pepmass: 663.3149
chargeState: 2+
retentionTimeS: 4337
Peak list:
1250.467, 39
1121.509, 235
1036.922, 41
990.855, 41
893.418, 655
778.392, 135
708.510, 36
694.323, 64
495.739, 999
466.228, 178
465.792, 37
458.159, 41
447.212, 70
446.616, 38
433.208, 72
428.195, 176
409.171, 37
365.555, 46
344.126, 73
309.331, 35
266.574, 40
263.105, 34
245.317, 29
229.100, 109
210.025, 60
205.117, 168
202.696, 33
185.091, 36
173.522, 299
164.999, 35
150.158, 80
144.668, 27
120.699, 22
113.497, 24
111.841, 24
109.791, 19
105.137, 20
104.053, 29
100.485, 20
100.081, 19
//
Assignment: LPGC[Carbamidomethyl]PPGVDPMVS (confidence 75%); else none of these (confidence 25%)
Precursor neutral mass: 1324.615 Da
Fragment assignments: 205.12 (y2); 433.21 (y4); 428.20 (b4); 778.39 (b8); 893.42 (b9); 1121.51 (b11); 344.13 (DPM internal); 466.23 (PPGVD internal); 104.05 (imm M)

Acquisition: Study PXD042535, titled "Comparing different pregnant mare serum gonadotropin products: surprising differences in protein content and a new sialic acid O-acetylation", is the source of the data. Sample origin: Equus caballus. Recorded for this sample: material: pregnant mare serum gonadotropin product; product: company C. Enzymatic digestion was performed using trypsin. The peptides were measured on Q Exactive.